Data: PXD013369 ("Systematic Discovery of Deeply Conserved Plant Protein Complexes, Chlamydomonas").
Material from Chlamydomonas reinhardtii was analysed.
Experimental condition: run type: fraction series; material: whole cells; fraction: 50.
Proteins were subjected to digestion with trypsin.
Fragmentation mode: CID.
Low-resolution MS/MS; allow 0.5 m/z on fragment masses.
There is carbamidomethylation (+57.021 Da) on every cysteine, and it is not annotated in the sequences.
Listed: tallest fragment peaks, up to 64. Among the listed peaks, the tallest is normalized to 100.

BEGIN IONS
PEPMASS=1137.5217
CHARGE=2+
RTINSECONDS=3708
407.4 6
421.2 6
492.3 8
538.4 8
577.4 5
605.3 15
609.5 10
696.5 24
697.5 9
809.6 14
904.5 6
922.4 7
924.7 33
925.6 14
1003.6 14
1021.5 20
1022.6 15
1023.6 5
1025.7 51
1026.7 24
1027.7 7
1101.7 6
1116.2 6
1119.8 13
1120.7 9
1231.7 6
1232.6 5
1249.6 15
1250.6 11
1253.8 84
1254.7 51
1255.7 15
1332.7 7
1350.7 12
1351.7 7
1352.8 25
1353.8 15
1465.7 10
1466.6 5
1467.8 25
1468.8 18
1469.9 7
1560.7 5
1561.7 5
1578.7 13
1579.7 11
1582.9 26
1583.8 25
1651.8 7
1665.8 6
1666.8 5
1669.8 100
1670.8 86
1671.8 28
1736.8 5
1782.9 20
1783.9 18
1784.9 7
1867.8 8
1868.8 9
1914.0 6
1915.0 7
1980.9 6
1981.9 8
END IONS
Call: ACEMISDDVDLTDLSAMLFK
Match confidence: 99%
Modified residues: only the fixed ones | Elemental formula: C96H156N22O35S3 | Monoisotopic mass: 2273.0266 Da | Matched intensity: 89% | Source protein: Saposin B-type domain-containing protein (CHLRE_03g151700v5, A8J2L8) | Location: 127-146 | Taxon: Chlamydomonas reinhardtii | Observed mass: 2273.029 Da
Fragment ions: y_3 at 407.4, b_4 at 492.3, y_4 at 538.4, a_5 at 577.4, b_5 at 605.3, y_5 at 609.5, y_6 at 696.5, y_6 isotope at 697.5, y_7 at 809.6, b_8-H2O at 904.5, b_8 at 922.4, y_8 at 924.7, y_8 isotope at 925.6, b_9-H2O at 1003.6, b_9 at 1021.5, b_9 isotope at 1022.6, y_9 at 1025.7, y_9 isotope at 1026.7, b_11-H2O at 1231.7, b_11-H2O isotope at 1232.6, b_11 at 1249.6, b_11 isotope at 1250.6, y_11 at 1253.8, y_11 isotope at 1254.7, b_12-H2O at 1332.7, b_12 at 1350.7, b_12 isotope at 1351.7, y_12 at 1352.8, y_12 isotope at 1353.8, b_13 at 1465.7, b_13 isotope at 1466.6, y_13 at 1467.8, y_13 isotope at 1468.8, b_14-H2O at 1560.7, b_14 at 1578.7, b_14 isotope at 1579.7, y_14 at 1582.9, y_14 isotope at 1583.8, y_15-H2O at 1651.8, b_15 at 1665.8, b_15 isotope at 1666.8, y_15 at 1669.8, y_15 isotope at 1670.8, b_16 at 1736.8, y_16 at 1782.9, y_16 isotope at 1783.9, b_17 at 1867.8, b_17 isotope at 1868.8, y_17 at 1914.0, y_17 isotope at 1915.0, b_18 at 1980.9, b_18 isotope at 1981.9